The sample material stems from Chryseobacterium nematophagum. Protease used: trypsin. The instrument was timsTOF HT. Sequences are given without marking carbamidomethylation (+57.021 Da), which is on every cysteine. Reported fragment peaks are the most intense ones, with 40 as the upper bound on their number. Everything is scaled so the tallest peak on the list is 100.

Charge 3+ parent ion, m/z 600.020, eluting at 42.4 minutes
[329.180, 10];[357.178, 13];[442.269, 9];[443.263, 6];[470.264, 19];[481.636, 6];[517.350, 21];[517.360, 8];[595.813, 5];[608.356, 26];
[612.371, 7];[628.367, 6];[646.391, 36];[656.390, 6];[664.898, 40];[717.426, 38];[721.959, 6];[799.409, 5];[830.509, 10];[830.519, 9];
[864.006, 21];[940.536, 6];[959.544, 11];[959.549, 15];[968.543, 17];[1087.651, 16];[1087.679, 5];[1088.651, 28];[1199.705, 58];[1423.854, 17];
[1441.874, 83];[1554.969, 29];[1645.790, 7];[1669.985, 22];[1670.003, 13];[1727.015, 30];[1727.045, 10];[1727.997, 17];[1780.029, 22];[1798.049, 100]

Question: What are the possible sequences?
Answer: AGDLLIQKELAETLKR
Certainty: 0.99
Could also be: nothing close

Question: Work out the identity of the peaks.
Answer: 329.180 is a4 | 357.178 is b4 | 442.269 is a5 | 470.264 is b5 | 517.350 is y4 | 608.356 is y10++ | 646.391 is y5 | 656.390 is y11-NH3++ | 664.898 is y11++ | 717.426 is y6 | 830.509 is y7 | 864.006 is y15++ | 959.549 is y8 | 968.543 is b9 | 1087.651 is y9 | 1423.854 is y12-H2O | 1441.874 is y12 | 1554.969 is y13 | 1669.985 is y14 | 1727.015 is y15 | 1798.049 is p

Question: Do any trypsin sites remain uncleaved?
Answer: After K8 and K15; 2 in total.

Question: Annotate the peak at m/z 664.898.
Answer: The peak at m/z 664.898 is y11++: the last 11 residues (IQKELAETLKR), charge 2+.

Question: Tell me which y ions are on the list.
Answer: y4, y5, y6, y7, y8, y9, y10, y11, y12, y13, y14 and y15.

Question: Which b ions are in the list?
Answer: b4, b5 and b9.